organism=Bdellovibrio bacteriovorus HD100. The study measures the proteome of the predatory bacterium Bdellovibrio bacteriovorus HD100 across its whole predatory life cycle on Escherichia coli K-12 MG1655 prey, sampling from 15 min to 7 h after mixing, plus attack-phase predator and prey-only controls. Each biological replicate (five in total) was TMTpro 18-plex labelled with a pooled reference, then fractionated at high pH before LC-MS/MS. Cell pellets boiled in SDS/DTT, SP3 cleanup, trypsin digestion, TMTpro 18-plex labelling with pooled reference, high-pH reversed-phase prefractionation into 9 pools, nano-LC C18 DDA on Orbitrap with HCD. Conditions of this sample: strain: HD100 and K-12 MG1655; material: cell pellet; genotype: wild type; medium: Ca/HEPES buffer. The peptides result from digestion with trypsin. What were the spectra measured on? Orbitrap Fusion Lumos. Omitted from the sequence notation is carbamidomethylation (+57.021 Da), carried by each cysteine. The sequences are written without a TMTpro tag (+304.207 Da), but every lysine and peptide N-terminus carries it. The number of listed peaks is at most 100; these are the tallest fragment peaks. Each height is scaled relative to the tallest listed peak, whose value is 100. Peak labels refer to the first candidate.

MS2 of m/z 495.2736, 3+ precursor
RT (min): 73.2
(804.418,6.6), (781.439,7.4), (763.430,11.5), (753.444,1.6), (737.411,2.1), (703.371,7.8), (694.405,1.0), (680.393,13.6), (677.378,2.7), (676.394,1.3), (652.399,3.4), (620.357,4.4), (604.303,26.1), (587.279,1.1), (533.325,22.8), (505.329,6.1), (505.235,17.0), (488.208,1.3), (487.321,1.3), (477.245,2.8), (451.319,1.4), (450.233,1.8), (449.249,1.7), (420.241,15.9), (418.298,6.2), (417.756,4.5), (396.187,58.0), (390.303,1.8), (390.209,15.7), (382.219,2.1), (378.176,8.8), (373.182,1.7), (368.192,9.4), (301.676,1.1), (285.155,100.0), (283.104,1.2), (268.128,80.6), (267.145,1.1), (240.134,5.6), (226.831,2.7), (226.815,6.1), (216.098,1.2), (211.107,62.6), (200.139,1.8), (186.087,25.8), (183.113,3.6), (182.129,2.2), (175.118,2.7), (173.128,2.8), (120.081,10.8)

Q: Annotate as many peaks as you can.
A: y(1)+ +R (175.118), y(3)+ +SQ (390.209), y(4)+ +D (505.235), y(5)+ +V (604.303), y(6)+ +V (703.371), y(7)+ +T (804.418), b(1)+ +D (420.241), b(2)+ +L (533.325), b(3)+ +F (680.393), b(4)+ +T (781.439), y(3)-NH3+ (373.182), y(4)-NH3+ (488.208), y(5)-NH3+ (587.279), b(4)-H2O+ (763.430), a(2)+ (505.329), a(3)+ (652.399), a(4)+ (753.444), Imm-F (120.081)

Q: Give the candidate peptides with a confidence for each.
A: DLFTVVDSQR (0.99)

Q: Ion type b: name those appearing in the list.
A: b1, b2, b3 and b4.